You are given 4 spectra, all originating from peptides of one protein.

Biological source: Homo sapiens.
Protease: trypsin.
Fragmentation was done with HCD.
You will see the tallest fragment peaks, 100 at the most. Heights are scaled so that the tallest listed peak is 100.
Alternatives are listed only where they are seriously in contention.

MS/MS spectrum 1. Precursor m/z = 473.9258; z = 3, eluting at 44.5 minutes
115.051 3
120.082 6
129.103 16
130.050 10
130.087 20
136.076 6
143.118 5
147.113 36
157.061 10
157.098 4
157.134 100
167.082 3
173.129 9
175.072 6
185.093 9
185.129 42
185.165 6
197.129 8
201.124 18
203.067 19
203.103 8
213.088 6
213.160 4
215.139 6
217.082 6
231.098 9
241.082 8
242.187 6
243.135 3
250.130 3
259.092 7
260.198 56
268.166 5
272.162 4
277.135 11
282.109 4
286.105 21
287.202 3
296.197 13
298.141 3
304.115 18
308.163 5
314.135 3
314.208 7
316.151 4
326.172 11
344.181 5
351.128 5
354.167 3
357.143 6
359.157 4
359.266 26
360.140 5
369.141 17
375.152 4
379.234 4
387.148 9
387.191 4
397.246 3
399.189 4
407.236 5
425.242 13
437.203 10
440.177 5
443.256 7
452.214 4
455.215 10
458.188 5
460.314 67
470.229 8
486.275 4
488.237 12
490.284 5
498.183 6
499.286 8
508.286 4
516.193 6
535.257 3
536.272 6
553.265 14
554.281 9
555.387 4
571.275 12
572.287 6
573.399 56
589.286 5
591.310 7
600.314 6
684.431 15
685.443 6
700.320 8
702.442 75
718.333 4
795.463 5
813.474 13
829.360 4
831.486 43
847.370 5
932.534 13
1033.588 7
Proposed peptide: ALSDTTEELTVIK - 0.99
Peak annotations:
129.103 y1-H2O
130.087 y1-NH3
147.113 y1
157.134 a2
173.129 int LS-CO
175.072 int SD-CO
185.093 int TT-H2O
185.129 b2
185.165 int VI-CO
197.129 int LT-H2O
201.124 int LS
203.067 int SD
203.103 int TT
213.088 int TE-H2O
213.160 int VI
215.139 int LT
217.082 int DT
231.098 int TE
241.082 int EE-H2O
242.187 y2-H2O
243.135 int EL
259.092 int EE
260.198 y2
272.162 b3
286.105 int SDT-H2O
287.202 y5²⁺
296.197 int LTV-H2O
298.141 int LSD-H2O
304.115 int SDT
314.208 int LTV
316.151 int LSD
326.172 int ELT-H2O
344.181 int ELT
359.266 y3
360.140 int TEE
387.191 b4
407.236 y7-H2O²⁺
460.314 y4
470.229 b5-H2O
488.237 b5
508.286 y9-H2O²⁺
555.387 y5-H2O
571.275 b6-H2O
573.399 y5
589.286 b6
684.431 y6-H2O
700.320 b7-H2O
702.442 y6
718.333 b7
813.474 y7-H2O
829.360 b8-H2O
831.486 y7
847.370 b8
932.534 y8
1033.588 y9

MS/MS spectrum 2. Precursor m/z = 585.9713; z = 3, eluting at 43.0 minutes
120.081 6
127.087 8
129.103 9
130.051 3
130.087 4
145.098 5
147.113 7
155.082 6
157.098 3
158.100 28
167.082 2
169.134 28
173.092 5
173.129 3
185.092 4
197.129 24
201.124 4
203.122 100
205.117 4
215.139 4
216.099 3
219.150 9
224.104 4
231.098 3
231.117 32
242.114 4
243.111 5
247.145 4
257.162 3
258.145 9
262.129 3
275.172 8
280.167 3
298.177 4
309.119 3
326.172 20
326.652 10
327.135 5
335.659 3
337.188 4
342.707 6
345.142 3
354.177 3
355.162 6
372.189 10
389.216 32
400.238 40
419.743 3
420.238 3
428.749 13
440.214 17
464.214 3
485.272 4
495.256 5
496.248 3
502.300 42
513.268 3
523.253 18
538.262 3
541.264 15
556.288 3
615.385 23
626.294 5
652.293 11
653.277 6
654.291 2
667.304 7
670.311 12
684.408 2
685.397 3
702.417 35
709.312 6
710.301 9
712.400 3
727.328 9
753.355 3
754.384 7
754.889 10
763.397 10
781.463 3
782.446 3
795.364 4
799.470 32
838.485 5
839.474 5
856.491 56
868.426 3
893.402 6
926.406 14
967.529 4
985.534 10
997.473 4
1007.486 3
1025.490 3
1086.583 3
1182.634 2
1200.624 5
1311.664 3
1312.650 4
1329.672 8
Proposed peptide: MVPVENTEGPSLLNQK - 0.99
Peak annotations:
127.087 int GP-CO
129.103 y1-H2O
130.087 y1-NH3
147.113 y1
155.082 int GP
157.098 int PS-CO
167.082 int PS-H2O
169.134 int VP-CO
173.129 int SL-CO
185.092 int PS
197.129 int VP
201.124 int SL
203.122 a2
216.099 int NT
224.104 int GPS-H2O
231.098 int TE
231.117 b2
242.114 int GPS
243.111 int NQ
257.162 y2-H2O
258.145 y2-NH3
275.172 y2
280.167 int PSL-H2O
298.177 int PSL
326.172 int PVE
342.707 y6-H2O²⁺
345.142 int ENT
372.189 y3-NH3
389.216 y3
400.238 y7²⁺
419.743 y8-H2O²⁺
420.238 y8-NH3²⁺
428.749 y8²⁺
440.214 int PVEN
485.272 y4-NH3
502.300 y4
541.264 int PVENT
615.385 y5
670.311 int PVENTE
684.408 y6-H2O
685.397 y6-NH3
702.417 y6
754.889 y14-NH3²⁺
763.397 y14²⁺
781.463 y7-H2O
782.446 y7-NH3
799.470 y7
838.485 y8-H2O
856.491 y8
967.529 y9-H2O
985.534 y9
1086.583 y10
1200.624 y11
1311.664 y12-H2O
1312.650 y12-NH3
1329.672 y12

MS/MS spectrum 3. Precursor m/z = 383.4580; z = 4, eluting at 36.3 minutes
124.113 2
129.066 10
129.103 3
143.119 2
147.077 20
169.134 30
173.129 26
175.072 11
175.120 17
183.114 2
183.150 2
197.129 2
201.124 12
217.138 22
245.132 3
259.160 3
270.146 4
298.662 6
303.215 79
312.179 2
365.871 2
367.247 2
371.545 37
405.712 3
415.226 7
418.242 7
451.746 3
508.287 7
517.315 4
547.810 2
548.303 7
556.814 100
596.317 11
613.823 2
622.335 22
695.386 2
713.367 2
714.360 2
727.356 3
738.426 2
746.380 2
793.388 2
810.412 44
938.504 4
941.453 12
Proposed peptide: SSLMPLRNDVDKR - 0.99
Peak annotations:
147.077 a2
173.129 int SL-CO
175.072 b2
175.120 y1
183.114 int SL-H2O
201.124 int SL
217.138 int LM-CO
245.132 int LM
259.160 y4²⁺
270.146 b3-H2O
303.215 y2
367.247 int PLR
371.545 y9³⁺
415.226 y10³⁺
418.242 y3
451.746 y7²⁺
508.287 y8²⁺
517.315 y4
547.810 y9-H2O²⁺
548.303 y9-NH3²⁺
556.814 y9²⁺
596.317 int PLRND
613.823 y10-NH3²⁺
622.335 y10²⁺
695.386 int PLRNDV
746.380 y6

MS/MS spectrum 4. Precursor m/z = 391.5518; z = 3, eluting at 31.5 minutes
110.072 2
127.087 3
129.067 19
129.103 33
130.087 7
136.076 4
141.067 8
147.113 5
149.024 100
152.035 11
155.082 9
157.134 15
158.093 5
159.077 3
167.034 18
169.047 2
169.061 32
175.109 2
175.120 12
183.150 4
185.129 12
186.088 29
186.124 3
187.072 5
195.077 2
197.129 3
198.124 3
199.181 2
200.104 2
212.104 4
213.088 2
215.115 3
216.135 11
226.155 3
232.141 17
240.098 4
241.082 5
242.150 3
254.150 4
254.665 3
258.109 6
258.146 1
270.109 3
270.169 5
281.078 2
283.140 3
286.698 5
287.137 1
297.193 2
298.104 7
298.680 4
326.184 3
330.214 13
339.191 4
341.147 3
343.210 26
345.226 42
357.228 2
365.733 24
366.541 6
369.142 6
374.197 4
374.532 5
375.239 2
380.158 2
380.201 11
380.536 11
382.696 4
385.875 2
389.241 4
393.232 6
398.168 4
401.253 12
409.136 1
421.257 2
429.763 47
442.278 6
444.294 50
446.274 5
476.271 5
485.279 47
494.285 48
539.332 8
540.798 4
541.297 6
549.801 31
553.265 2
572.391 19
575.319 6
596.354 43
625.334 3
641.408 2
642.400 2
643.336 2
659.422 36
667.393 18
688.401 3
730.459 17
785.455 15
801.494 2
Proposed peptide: GQEGAASKVLGR - 0.99
Peak annotations:
129.067 int GA
141.067 int AS-H2O
158.093 a2
159.077 int AS
169.061 b2-NH3
175.120 y1
186.088 b2
187.072 int EG
198.124 int SK-H2O
200.104 int GAA
215.115 y2-NH3
216.135 int SK
232.141 y2
240.098 int QE-H2O
258.109 int QE
286.698 y5²⁺
287.137 a3
298.104 b3-NH3
330.214 y6²⁺
345.226 y3
365.733 y7²⁺
385.875 precursor-NH3³⁺
401.253 y8²⁺
429.763 y9²⁺
444.294 y4
485.279 y10-H2O²⁺
494.285 y10²⁺
549.801 y11-NH3²⁺
572.391 y5
641.408 y6-H2O
642.400 y6-NH3
659.422 y6
730.459 y7
801.494 y8

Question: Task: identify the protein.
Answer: Solute carrier family 2, facilitated glucose transporter member 12 (SLC2A12, Q8TD20).

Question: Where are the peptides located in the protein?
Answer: MVPVENTEGPSLLNQK (1-16), GQEGAASKVLGR (228-239), ALSDTTEELTVIK (242-254), SSLMPLRNDVDKR (417-429).

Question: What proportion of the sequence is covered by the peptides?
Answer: Sequence coverage: 54/617 residues, 9%.